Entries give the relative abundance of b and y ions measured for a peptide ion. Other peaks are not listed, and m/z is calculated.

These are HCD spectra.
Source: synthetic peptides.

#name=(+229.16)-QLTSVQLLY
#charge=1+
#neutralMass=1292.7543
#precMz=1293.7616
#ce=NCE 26
     mass    Height assignment
-----------------------------
1112.6876       100        b8
 999.6036        86        b7
 886.5195        61        b6
 758.4610        42        b5
 659.3926        20        b4
 572.3605        16        b3
 471.3128        12        b2
 358.2288         7        b1
 936.5400         1        y8
$$$$

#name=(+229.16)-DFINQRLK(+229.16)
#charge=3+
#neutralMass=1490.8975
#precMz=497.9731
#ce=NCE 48
     mass    Height assignment
-----------------------------
 345.1971       100        b1
 492.2656        81        b2
 376.2757        56        y1
 489.3598        34        y2
 605.3496        23        b3
 719.3926        14        b4
 574.3611         7     y7^2+
 847.4511         6        b5
 444.2849         3     y5^2+
 502.2798         3     b6^2+
 323.2341         2     y3^2+
 387.2634         2     y4^2+
 500.8269         2     y6^2+
 887.5624         2        y5
 645.4609         1        y3
$$$$

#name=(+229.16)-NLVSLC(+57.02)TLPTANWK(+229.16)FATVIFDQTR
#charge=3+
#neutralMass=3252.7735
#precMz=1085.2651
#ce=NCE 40
     mass    Height assignment
-----------------------------
 344.2131       100        b1
 457.2972        99        b2
 404.2252        92        y3
 556.3656        88        b3
 643.3976        67        b4
 756.4817        42        b5
1197.6262        41       y10
1017.5601        35        b7
 175.1190        33        y1
 916.5123        30        b6
1050.5579        24        y9
 779.4046        21        y6
1130.6440        20        b8
 979.5208        19        y8
 666.3206        18        y5
1062.5756        17    y16^2+
1102.6188        13    b15^2+
 878.4730        12        y7
 519.2521        11        y4
1554.8842         8       y11
 870.9854         7    y12^2+
 276.1666         6        y2
 777.9457         6    y11^2+
 963.5254         6    y14^2+
$$$$

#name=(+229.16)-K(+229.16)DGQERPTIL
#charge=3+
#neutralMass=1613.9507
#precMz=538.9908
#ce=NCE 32
     mass    Height assignment
-----------------------------
 351.7312       100     b2^2+
 913.5101        33        y8
 508.7925        17     b5^2+
$$$$

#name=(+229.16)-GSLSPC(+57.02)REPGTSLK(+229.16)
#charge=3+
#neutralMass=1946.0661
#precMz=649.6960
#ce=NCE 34
     mass    Height assignment
-----------------------------
 574.3398       100        b4
 558.7871        91     b8^2+
 494.2658        81     b7^2+
 831.5137        70        y6
 376.2757        61        y1
 416.2605        43     y6^2+
 576.3918        34        y3
 487.3078        32        b3
 687.3741        26    y10^2+
 489.3598        25        y2
 374.2237        22        b2
 734.4610        16        y5
 287.1917        15        b1
 730.8901        14    y11^2+
 677.4395        13        y4
 787.4321        13    y12^2+
 729.8641        11    b12^2+
 960.5563        11        y7
 830.9481        10    y13^2+
 786.4061         8    b13^2+
 480.7818         6     y7^2+
 635.8242         6    b10^2+
 686.3480         5    b11^2+
 638.8477         2     y9^2+
1116.5669         2        b8
 339.2234         1     y4^2+
$$$$

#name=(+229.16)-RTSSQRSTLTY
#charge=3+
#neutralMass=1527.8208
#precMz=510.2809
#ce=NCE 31
     mass    Height assignment
-----------------------------
 182.0812       100        y1
 674.3807        63    b10^2+
 283.1288        62        y2
 623.8569        56     b9^2+
 567.3149        22     b8^2+
 473.2750        13     b6^2+
 193.6393         8     b1^2+
 661.3831         8        b4
1042.5164         8        y9
 955.4843         6        y8
 395.2245         5     b5^2+
 868.4523         5        y7
1143.5641         5       y10
 244.1631         3     b2^2+
 331.1952         3     b4^2+
 740.3937         3        y6
 516.7910         2     b7^2+
$$$$

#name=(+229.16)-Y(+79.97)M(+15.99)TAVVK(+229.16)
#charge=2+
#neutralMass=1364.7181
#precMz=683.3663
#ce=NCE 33
     mass    Height assignment
-----------------------------
 376.2757       100        y1
 475.3441        56        y2
 645.4497        46        y4
 473.1999        31        b1
 574.4125        27        y3
 891.3885        20        b5
 990.4569        20        b6
 746.4974        17        y5
 620.2353        10        b2
 792.3201        10        b4
 893.5328         6        y6
 721.2830         5        b3
$$$$

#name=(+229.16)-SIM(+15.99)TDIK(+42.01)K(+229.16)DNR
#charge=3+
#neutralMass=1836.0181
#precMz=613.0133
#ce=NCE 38
     mass    Height assignment
-----------------------------
 289.1619       100        y2
 522.8218        44     y6^2+
 580.3353        14     y7^2+
 175.1190        13        y1
 317.2022        12        b1
 430.2863         9        b2
 774.9390         7     b9^2+
 793.3963         4        b5
 404.1888         3        y3
 466.2798         2     y5^2+
 630.8591         2     y8^2+
 761.4467         1        y4
 831.9604         1    b10^2+
$$$$

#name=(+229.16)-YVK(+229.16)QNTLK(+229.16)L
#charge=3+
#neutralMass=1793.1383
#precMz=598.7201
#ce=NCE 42
     mass    Height assignment
-----------------------------
 393.2336       100        b1
 489.3598        72        y2
 546.3343        59     b5^2+
 596.8582        54     b6^2+
 492.3019        49        b2
 817.5345        38        y5
 602.4438        37        y3
 701.4633        37     y8^2+
 703.4915        35        y4
 425.2836        32     b3^2+
 651.9291        31     y7^2+
 653.4002        31     b7^2+
 945.5930        25        y6
 849.5599        10        b3
1091.6614         7        b5
 977.6184         6        b4
1305.7931         6        b7
$$$$

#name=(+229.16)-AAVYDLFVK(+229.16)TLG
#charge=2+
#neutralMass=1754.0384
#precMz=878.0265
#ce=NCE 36
     mass    Height assignment
-----------------------------
 749.4031       100        b5
 372.2444        97        b2
 471.3128        79        b3
 733.4446        68     b9^2+
 301.2073        60        b1
 647.4290        55        y4
 783.9684        45    b10^2+
 862.4872        38        b6
1006.6498        37        y7
1009.5556        32        b7
 840.5104        28    b11^2+
 746.4974        27        y5
 634.3762        25        b4
1108.6240        24        b8
 893.5658        22        y6
1284.7401        20        y9
1121.6768        14        y8
1383.8085         9       y10
1454.8456         8       y11
$$$$

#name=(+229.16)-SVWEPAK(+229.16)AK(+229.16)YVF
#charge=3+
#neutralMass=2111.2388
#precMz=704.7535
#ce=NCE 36
     mass    Height assignment
-----------------------------
 691.4340       100     y8^2+
 731.3926        86        b4
 317.2022        69        b1
 416.2707        64        b2
 602.3500        33        b3
 607.3891        25     y6^2+
 628.8738        19     b7^2+
 848.9950        19    y10^2+
 856.5130        17        y5
 755.9553        14     y9^2+
 785.4759        14        y4
 898.5292         8    y11^2+
$$$$

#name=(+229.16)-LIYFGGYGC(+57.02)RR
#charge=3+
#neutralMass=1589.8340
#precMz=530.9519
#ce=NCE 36
     mass    Height assignment
-----------------------------
 619.4017       100        b3
 456.3383        96        b2
 343.2543        49        b1
 175.1190        44        y1
 624.8008        27    y10^2+
 880.5130        24        b6
 568.2587        18     y9^2+
 708.8684        11    b10^2+
 766.4701        10        b4
 823.4915        10        b5
 486.7271         9     y8^2+
 413.1928         8     y7^2+
 384.6821         7     y6^2+
 356.1714         6     y5^2+
 274.6397         5     y4^2+
 825.3784         5        y7
 166.1137         4     y2^2+
 548.2722         4        y4
 972.4468         4        y8
 331.2201         3        y2
1135.5101         3        y9
1043.5763         2        b7
1260.6284         2        b9
$$$$

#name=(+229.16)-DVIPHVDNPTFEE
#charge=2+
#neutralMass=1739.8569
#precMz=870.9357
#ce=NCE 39
     mass    Height assignment
-----------------------------
 557.3496       100        b3
 444.2656        54        b2
 345.1971        28        b1
 503.2820        21     b7^2+
 560.3034        16     b8^2+
 654.4024         8        b4
 791.4613         7        b5
 445.7685         6     b6^2+
 608.8298         3     b9^2+
 622.2719         2        y5
1005.5566         2        b7
 424.1714         1        y3
$$$$